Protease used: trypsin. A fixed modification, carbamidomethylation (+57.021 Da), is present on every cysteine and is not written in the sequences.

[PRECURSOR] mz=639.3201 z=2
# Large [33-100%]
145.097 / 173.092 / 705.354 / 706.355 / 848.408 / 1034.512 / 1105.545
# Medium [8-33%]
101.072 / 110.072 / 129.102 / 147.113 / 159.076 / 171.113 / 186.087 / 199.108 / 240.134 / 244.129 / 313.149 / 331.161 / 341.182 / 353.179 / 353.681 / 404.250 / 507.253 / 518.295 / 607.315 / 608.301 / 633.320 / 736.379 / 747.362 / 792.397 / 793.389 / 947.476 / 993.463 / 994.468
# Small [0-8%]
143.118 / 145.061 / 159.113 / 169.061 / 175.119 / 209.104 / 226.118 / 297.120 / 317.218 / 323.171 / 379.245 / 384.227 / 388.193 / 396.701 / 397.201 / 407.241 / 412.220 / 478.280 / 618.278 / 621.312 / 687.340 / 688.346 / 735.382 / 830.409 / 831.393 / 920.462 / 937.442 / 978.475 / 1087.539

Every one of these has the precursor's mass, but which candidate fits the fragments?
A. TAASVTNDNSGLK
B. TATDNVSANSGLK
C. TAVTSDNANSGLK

Candidate A, TAASVTNDNSGLK. A count of matched b and y ions gives 13 for A, 6 for B and 6 for C.

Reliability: 0.99
Ion assignments: 129.102: y1-H2O, 143.118: int GL-CO, 145.061: int SG, 145.097: a2, 147.113: y1, 159.076: int AS, 171.113: int GL, 173.092: b2, 226.118: b3-H2O, 244.129: b3, 313.149: b4-H2O, 317.218: y3, 331.161: b4, 404.250: y4, 412.220: b5-H2O, 518.295: y5, 633.320: y6, 747.362: y7, 848.408: y8, 947.476: y9, 1034.512: y10, 1087.539: y11-H2O, 1105.545: y11